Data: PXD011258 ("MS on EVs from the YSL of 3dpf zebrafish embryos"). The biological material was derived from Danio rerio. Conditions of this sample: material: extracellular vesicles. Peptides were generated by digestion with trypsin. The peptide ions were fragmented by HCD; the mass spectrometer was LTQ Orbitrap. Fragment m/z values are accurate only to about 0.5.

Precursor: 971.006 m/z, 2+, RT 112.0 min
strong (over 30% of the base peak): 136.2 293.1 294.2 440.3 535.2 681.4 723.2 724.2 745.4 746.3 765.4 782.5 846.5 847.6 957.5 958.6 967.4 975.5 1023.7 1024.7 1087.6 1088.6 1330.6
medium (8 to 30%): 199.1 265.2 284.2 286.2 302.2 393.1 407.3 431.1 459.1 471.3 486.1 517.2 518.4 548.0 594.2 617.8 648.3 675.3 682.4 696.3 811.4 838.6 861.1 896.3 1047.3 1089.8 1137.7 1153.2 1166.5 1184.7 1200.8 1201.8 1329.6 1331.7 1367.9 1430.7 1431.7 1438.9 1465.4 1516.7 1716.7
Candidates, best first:
* YEFATEILQTPIQLM(ox)K (50%)
* YEFATEILQTPLQLM(ox)K (50%)
Mass alone cannot separate the I and L versions.
Measured neutral mass: 1939.997 Da
Peaks accounted for, taking the likeliest candidate: 265.2 -> a2+, 293.1 -> b2+, 294.2 -> y2+, 407.3 -> y3+, 440.3 -> b3+, 517.2 -> y4-H2O+, 535.2 -> y4+, 594.2 -> b5-H2O+, 648.3 -> y5+, 723.2 -> b6-H2O+, 745.4 -> y6+, 746.3 -> y6+ M+1, 846.5 -> y7+, 957.5 -> y8-NH3+, 967.4 -> b8+, 1087.6 -> y9+, 1200.8 -> y10+, 1329.6 -> y11+, 1430.7 -> y12+, 1516.7 -> b13-H2O+